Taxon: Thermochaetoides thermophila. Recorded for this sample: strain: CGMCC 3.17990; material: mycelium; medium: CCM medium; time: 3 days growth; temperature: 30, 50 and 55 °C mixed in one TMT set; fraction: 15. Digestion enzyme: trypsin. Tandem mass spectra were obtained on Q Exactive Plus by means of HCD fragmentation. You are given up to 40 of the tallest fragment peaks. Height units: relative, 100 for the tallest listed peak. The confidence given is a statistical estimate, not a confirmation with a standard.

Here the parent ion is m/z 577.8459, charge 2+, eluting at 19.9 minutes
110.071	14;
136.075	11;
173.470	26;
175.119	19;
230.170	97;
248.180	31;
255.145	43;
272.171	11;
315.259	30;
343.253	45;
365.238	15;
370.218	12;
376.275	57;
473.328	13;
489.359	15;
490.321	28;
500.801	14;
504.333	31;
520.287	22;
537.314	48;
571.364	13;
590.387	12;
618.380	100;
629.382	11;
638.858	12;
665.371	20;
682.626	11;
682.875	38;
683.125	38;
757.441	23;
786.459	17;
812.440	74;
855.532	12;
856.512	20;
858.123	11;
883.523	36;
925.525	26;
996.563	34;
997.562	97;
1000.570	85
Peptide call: [+229.1629]-IFQPPAPR
Est. probability: 99%
PTMs: a TMT 6/10/11-plex tag on the N-terminus; Theoretical neutral mass: 1153.6811 Da; Cleavages seen: 5 of 7; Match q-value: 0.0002; Taxon: Chaetomium thermophilum; Neutral mass: 1153.677 Da
Fragment ions: y1 175.119, tag ion 230.170, y2-NH3 255.145, y2 272.171, a1 315.259, b1 343.253, b2 490.321, y5-NH3 520.287, y5 537.314, a3 590.387, b3 618.380, y6 665.371, y7 812.440, a6 855.532, b6 883.523